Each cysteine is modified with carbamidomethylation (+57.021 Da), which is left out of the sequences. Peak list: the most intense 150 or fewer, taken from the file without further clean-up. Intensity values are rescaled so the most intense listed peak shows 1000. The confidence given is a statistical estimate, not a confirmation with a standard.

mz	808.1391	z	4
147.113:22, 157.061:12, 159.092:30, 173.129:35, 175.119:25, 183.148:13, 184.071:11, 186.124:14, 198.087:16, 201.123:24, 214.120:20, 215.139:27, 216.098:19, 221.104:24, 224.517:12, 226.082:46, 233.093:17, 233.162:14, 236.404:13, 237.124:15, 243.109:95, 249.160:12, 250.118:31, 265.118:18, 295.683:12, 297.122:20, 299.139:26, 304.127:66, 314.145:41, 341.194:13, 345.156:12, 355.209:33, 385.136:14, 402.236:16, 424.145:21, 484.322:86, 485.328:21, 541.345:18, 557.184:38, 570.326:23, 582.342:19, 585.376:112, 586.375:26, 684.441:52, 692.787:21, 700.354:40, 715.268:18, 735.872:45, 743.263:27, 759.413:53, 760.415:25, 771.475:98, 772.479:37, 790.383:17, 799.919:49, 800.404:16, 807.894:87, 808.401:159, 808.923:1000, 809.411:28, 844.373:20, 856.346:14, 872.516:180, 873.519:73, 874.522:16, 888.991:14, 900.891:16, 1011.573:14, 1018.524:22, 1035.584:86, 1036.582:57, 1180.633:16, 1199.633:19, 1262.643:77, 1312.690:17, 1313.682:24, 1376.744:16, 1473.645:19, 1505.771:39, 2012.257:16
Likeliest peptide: NQAFIEMHTEEAANTMVNYYTSVTPVLR
Reliability: probable, 90%
Mods: none
Formula: C141H217N37O46S2
Theoretical neutral mass: 3228.5220 Da
Mass error: +1.6 ppm
Matched intensity: 35%
Cleavages seen: 11 of 27
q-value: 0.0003
From protein: Polypyrimidine tract-binding protein 1 (PTBP1, Q8WN55)
Residues: 95-122
Order taken from the database: N1-Q2, F4-T15, M16-V17, N18-Y19, P25-L27
Peak assignments:
  872.516 y8
  585.376 y5
  771.475 y7
  243.109 b2
  1035.584 y9
  484.322 y4
  873.519 y8 M+1
  1036.582 y9 M+1
  684.441 y6
  226.082 b2-NH3
  314.145 b3
  772.479 y7 M+1
  173.129 internal-VT-CO
  586.375 y5 M+1
  175.119 y1
  201.123 internal-VT
  485.328 y4 M+1
  844.373 b15++
  297.122 b3-NH3
  214.120 internal-VN
  216.098 internal-NT
  265.118 internal-YT
  1312.690 y11
  874.522 y8 M+2
  198.087 internal-NT-H2O
  1180.633 y10-H2O
  900.891 b16-H2O++
  237.124 internal-YT-CO
  186.124 internal-VN-CO
  345.156 internal-MVN

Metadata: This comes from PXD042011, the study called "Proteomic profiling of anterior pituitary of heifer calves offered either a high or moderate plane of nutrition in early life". Organism: Bos taurus. The study asks how an enhanced plane of nutrition in early life affects the anterior pituitary proteome of heifer calves. Calves were fed a high or moderate plane of nutrition from 3 to 21 weeks of age. Anterior pituitary tissue was then harvested for label-free proteomics. Sample conditions: material: anterior pituitary; time: 21 weeks of age. Protease: trypsin. Spectra from Q Exactive HF, fragmentation method HCD.